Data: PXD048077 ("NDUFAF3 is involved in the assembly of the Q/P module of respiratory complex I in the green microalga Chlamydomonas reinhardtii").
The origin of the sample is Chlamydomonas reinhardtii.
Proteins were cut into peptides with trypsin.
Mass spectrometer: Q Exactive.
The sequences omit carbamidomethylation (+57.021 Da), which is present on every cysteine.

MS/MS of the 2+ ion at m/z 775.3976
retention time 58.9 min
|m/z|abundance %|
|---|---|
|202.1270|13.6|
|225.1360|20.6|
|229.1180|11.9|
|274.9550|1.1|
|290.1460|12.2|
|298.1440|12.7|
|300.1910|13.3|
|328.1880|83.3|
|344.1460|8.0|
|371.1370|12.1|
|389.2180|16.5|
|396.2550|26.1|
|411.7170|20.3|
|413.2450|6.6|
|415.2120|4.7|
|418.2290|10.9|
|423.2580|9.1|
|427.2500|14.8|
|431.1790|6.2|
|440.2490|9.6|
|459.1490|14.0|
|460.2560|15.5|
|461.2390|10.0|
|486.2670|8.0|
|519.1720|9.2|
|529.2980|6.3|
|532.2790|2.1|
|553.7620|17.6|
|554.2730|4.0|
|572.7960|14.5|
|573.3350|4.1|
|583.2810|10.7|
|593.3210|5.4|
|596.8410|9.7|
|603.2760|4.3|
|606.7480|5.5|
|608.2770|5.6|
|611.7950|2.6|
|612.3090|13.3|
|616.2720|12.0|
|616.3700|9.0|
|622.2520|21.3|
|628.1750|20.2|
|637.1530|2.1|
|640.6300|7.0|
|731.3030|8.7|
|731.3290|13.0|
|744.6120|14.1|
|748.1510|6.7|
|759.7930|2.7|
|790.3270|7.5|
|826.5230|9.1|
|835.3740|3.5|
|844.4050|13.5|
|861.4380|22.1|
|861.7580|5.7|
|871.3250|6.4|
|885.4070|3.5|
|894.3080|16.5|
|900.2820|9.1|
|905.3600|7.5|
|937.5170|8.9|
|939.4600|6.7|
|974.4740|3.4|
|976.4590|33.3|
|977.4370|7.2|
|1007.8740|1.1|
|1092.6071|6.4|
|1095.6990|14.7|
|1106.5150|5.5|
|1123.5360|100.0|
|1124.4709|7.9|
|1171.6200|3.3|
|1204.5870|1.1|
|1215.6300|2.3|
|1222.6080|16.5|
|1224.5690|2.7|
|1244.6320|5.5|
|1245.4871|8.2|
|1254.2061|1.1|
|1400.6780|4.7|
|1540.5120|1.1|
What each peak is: {"b2": 229.1180, "y2": 290.1460, "a3": 300.1910, "b3": 328.1880, "y3": 389.2180, "b4": 427.2500, "y4": 460.2560, "int VVFD": 461.2390, "y10-17(2+)": 553.7620, "y5": 573.3350, "y11(2+)": 611.7950, "y8-17": 844.4050, "y8": 861.4380, "y9": 976.4590, "y10-17": 1106.5150, "y10": 1123.5360, "y11-18": 1204.5870, "y11": 1222.6080}
Suggested sequence: DLVVFDSNSIAVDR
Conf.: 99%
Modifications: none; Molecular formula: C67H108N18O24; Precursor error: +1.5 ppm; Bonds covered: 9 of 13; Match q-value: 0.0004